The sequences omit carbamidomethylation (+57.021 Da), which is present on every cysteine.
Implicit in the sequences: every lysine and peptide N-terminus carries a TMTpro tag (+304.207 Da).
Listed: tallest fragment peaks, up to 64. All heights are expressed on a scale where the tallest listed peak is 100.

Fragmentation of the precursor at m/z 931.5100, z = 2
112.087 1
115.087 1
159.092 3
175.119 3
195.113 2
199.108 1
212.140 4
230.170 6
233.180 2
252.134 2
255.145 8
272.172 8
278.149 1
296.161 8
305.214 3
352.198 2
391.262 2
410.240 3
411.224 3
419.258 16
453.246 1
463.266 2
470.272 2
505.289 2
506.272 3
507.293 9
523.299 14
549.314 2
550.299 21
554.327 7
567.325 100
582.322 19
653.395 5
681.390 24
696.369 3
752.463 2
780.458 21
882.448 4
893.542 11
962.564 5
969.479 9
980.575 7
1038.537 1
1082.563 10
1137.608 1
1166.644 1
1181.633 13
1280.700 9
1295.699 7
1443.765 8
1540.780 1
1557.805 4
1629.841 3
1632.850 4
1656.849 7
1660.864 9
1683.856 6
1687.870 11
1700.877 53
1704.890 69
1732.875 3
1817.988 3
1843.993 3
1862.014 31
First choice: NYVVLSWEPPTPR - 0.99
Chemical formula: C81[13C]7H133N19[15N]2O23
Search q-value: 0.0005
Source protein: Myomesin-2 (MYOM2, P54296)
Location: 525-537
Organism: Homo sapiens
Residues the ladder does not order: P10-T11
Annotated peaks: 175.119: y1, 272.172: y2, 470.272: y4, 567.325: y5, 696.369: y6, 882.448: y7, 969.479: y8, 1082.563: y9, 1181.633: y10, 1280.700: y11, 1443.765: y12, 419.258: b1, 582.322: b2, 681.390: b3, 780.458: b4, 893.542: b5, 980.575: b6, 1166.644: b7, 1295.699: b8, 255.145: y2-NH3, 453.246: y4-NH3, 549.314: y5-H2O, 550.299: y5-NH3, 962.564: b6-H2O, 391.262: a1, 554.327: a2, 653.395: a3, 752.463: a4, 1862.014: prec, 195.113: int. PP, 199.108: int. PT, 278.149: int. PPT-H2O, 296.161: int. PPT, 112.087: imm R-NH3, 159.092: imm W, 305.214: cleaved tag

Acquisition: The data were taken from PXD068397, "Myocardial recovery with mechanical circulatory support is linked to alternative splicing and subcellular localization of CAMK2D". Sample organism: Homo sapiens. Digestion enzyme: trypsin. Spectra were acquired on Q Exactive HF-X. Where isotope peaks gave a fragment's charge, it was converted to its singly charged m/z.